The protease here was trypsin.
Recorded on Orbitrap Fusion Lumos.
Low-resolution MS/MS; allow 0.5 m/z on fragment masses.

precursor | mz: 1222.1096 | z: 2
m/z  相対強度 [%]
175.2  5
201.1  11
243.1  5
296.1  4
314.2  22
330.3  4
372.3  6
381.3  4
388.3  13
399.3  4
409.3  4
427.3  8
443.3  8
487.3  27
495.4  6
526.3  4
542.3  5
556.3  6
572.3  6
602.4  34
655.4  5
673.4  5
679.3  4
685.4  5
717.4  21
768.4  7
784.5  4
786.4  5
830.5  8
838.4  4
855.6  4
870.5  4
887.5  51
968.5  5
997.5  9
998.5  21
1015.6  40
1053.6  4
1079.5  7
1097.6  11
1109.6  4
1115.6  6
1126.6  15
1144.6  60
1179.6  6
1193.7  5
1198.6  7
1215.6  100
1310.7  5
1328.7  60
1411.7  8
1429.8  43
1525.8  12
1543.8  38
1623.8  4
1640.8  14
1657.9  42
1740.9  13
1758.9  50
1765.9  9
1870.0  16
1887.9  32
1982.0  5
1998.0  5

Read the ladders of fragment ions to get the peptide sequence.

With m/z 1222.1096 and charge 2+, the precursor has a neutral mass of 2442.205 Da.

From a start of water plus a proton (19.018), the y ions read from the C-terminal end:
y1 175.2: +156.2 = R
y3 388.3: +213.1 = maybe G + R, or N + V; order not shown
y4 487.3: +99.0 = V
y5 602.4: +115.1 = D
y6 717.4: +115.0 = D
y7 830.5: +113.1 = L/I
y8 887.5: +57.0 = G
y9 1015.6: +128.1 = K/Q
y10 1144.6: +129.0 = E
y11 1215.6: +71.0 = A
y12 1328.7: +113.1 = L/I
y13 1429.8: +101.1 = T
y14 1543.8: +114.0 = N
y15 1657.9: +114.1 = N
y16 1758.9: +101.0 = T
y17 1887.9: +129.0 = E
Step from the final y ion to the whole peptide (MH+): 555.3 = residues not identified by this step

The b ladder begins at 1.007 (a proton) and is read from the N-terminus:
b2 201.1: +200.1 = maybe A + E, or L/I + S, or T + V; order not shown
b3 314.2: +113.1 = L/I
b4 427.3: +113.1 = L/I
b5 556.3: +129.0 = E
b6 685.4: +129.1 = E
b7 786.4: +101.0 = T
b? 1115.6: +329.2 = residues not identified by this step

Together the steps give <gap 200.1>LLEETNNTLAE(K/Q)GLDDV<gap 213.1>R, with each open stretch written as its mass. L = Leu or Ile.

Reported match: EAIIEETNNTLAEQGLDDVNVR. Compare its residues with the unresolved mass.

Gap 200.1 -> EA (200.080)
Gap 213.1 -> NV (213.111)
Peptide mass: 2442.187 Da (calculated).

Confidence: 90%
Ion assignments: y1 (175.2); b2 (201.1); b3-H2O (296.1); b3 (314.2); y3 (388.3); a4 (399.3); b4-H2O (409.3); b4 (427.3); y4 (487.3); b5 (556.3); y5 (602.4); b6 (685.4); y6 (717.4); b7-H2O (768.4); b7 (786.4); y7 (830.5); y8-NH3 (870.5); y8 (887.5); b9-NH3 or y9-H2O (997.5); y9-NH3 (998.5); y9 (1015.6); b10-H2O (1097.6); b10 (1115.6); y10-H2O (1126.6); y10 (1144.6); y11-NH3 (1198.6); y11 (1215.6); y12-H2O (1310.7); y12 (1328.7); b13-NH3 or y13-H2O (1411.7); y13 (1429.8); y14-H2O (1525.8); y14 (1543.8); y15-NH3 (1640.8); y15 (1657.9); y16-H2O (1740.9); y16 (1758.9); y17-H2O (1870.0); y17 (1887.9)